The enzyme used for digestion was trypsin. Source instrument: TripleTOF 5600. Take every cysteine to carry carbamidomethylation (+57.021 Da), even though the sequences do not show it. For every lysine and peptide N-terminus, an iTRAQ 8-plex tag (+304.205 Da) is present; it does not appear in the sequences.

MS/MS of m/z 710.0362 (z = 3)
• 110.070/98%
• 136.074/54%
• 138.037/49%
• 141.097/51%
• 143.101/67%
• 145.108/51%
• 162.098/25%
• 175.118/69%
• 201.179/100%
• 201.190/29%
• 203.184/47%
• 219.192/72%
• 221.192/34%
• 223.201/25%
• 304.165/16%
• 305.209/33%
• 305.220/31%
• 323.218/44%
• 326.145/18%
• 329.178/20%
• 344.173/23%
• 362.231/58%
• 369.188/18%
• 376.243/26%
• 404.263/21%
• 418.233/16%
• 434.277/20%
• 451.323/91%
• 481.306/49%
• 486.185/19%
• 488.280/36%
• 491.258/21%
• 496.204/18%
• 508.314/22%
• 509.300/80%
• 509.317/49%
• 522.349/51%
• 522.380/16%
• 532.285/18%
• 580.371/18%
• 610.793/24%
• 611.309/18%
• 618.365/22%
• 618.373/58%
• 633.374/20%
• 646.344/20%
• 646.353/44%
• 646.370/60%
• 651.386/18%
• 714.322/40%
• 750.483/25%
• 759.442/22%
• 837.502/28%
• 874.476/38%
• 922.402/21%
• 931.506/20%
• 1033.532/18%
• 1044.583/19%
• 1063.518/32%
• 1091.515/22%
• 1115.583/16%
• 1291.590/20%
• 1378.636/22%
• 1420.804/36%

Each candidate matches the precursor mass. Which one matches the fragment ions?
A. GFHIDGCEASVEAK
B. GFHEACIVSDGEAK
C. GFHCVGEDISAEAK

Choice A, GFHIDGCEASVEAK.

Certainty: 0.99
Ions assigned: y_1 at 451.32, y_2 at 522.35, y_3 at 651.39, y_5 at 837.50, b_1 at 362.23, b_2 at 509.30, b_3 at 646.35, b_4 at 759.44, b_5 at 874.48, b_6 at 931.51, b_7 at 1091.52, b_8++ at 610.79, b_9 at 1291.59, b_10 at 1378.64, y_3-H2O at 633.37, a_2 at 481.31, a_3 at 618.37, a_7 at 1063.52, immonium H at 110.07, tag ion at 305.21